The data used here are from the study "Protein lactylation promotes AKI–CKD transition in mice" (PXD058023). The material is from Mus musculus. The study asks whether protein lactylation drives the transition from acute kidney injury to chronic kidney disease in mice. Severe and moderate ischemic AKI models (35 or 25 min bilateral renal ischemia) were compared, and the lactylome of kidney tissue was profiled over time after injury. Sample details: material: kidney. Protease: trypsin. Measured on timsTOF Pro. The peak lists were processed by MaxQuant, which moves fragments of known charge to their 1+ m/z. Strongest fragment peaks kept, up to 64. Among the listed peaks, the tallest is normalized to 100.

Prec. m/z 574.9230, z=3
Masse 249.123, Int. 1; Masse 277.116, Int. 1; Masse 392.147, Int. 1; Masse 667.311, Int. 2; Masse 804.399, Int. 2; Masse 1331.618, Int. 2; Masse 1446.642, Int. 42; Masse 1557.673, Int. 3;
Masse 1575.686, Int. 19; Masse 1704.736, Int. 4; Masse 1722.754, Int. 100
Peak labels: 804.399 y5, 1331.618 y9, 1446.642 y10, 1575.686 y11, 277.116 b2, 392.147 b3, 1557.673 y11-H2O, 249.123 a2, 1722.754 parent
Peptide: FEDENFHYK(hib)HDR
Reliability: very low
Lower-ranked matches: none close
Observed mass: 1721.747 Da